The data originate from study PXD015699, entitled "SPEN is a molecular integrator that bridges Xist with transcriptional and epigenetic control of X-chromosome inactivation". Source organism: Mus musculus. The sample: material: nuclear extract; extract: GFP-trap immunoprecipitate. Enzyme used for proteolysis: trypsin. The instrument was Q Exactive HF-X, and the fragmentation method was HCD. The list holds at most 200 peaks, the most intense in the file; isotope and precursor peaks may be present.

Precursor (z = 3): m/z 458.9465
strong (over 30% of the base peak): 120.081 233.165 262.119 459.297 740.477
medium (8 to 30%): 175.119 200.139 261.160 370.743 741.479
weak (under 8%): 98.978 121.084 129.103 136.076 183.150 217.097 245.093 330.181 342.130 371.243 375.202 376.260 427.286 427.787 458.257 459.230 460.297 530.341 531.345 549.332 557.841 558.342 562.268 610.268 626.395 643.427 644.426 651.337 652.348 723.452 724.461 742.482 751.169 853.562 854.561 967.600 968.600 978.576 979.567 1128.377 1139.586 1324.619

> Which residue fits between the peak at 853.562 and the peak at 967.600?
The separation is 114.038, consistent with asparagine (N) at residue mass 114.043.

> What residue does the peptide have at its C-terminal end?
Arginine, symbol R.

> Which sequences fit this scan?
FLFNLPLNIKR, 0.99

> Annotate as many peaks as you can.
imm. F at 120.081, imm. F iso1 at 121.084, y1 at 175.119, y3-NH3++ at 200.139, a2 at 233.165, b2 at 261.160, FN internal at 262.119, y6++ at 370.743, y6++ iso1 at 371.243, LFN internal at 375.202, y7++ at 427.286, y7++ iso1 at 427.787, y4 at 530.341, y4 iso1 at 531.345, y9-NH3++ at 549.332, y9++ at 557.841, y9++ iso1 at 558.342, y5-NH3 at 626.395, y5 at 643.427, y5 iso1 at 644.426, y6-NH3 at 723.452, y6-NH3 iso1 at 724.461, y6 at 740.477, y6 iso1 at 741.479, y6 iso2 at 742.482, y7 at 853.562, y7 iso1 at 854.561, y8 at 967.600, y8 iso1 at 968.600

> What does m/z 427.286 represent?
The peak at m/z 427.286 comes from y7++, that is, the last 7 residues (LPLNIKR), charge 2+.